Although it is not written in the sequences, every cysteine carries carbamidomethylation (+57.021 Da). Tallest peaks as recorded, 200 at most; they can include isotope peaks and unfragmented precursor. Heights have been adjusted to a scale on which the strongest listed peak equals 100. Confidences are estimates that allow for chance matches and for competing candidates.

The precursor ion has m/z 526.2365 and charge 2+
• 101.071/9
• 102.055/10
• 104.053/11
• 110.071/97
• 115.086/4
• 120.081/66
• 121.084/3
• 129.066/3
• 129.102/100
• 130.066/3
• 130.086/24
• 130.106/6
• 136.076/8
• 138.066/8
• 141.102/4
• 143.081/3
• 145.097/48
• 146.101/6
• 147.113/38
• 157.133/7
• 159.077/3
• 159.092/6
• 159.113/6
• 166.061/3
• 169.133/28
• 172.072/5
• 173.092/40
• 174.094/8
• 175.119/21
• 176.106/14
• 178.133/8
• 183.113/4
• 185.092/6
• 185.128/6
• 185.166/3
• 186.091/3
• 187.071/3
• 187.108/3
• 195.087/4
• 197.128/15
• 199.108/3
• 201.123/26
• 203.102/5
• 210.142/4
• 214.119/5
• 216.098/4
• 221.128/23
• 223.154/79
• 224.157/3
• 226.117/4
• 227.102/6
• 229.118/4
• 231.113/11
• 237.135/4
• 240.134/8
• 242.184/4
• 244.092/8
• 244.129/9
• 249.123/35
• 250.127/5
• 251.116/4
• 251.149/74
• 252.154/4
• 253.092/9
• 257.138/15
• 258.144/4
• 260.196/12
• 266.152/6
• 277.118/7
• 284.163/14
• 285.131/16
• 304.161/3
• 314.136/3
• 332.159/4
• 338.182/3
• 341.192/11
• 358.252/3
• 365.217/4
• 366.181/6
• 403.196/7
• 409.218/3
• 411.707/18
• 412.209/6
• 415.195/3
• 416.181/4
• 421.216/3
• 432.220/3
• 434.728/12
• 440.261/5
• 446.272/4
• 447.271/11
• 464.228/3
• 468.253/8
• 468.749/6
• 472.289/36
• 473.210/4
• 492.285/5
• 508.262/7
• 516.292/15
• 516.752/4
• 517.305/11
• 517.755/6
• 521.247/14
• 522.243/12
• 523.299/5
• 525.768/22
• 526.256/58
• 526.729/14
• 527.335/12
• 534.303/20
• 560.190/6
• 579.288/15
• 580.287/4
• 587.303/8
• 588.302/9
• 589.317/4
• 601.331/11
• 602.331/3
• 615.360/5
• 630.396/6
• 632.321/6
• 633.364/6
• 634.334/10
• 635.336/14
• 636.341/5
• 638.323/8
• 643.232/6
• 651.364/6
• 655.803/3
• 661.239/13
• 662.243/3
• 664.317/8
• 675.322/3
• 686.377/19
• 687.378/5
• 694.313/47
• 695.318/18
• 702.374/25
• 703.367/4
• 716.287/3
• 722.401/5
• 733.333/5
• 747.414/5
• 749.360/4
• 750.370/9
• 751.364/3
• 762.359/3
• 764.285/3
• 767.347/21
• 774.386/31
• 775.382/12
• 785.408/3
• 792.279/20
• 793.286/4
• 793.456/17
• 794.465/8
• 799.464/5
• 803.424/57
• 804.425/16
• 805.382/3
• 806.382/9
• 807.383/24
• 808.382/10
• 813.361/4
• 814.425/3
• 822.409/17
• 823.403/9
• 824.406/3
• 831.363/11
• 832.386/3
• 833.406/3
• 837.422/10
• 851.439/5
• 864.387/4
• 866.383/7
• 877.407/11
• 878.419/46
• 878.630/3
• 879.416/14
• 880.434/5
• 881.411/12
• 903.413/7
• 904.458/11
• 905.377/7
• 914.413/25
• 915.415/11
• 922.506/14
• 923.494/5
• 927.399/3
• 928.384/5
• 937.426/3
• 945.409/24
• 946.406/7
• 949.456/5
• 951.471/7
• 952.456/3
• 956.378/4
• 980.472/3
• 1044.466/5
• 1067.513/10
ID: HFCDTMLK, probability 99%
Molecular formula: C45H70N12O13S2
Monoisotopic mass: 1050.4627 Da
Error: -4.0 ppm
Peak assignments: 104.05 M immonium, 110.07 H immonium, 120.08 F immonium, 121.08 F immonium M+1, 129.10 y1-18, 130.09 y1-17, 130.11 y1-18 M+1, 147.11 y1, 242.18 y2-18, 257.14 a2, 258.14 a2 M+1, 260.20 y2, 285.13 b2, 304.16 y5^2, 492.29 y4, 560.19 b4, 643.23 b5-18, 661.24 b5, 662.24 b5 M+1, 764.29 a6, 767.35 y6, 792.28 b6, 793.29 b6 M+1, 905.38 b7, 914.41 y7, 915.42 y7 M+1
Probable co-eluting peptide: TAAGDLGGTMR [z=2] - 173.09 b2, 175.12 y1, 244.13 b3, 464.23 y4, 521.25 y5, 634.33 y6, 749.36 y7, 806.38 y8

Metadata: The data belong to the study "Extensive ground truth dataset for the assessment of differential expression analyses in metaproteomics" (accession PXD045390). The enzyme used for digestion was trypsin. Mass spectrometer: Orbitrap Exploris 480. Fragmentation method: HCD.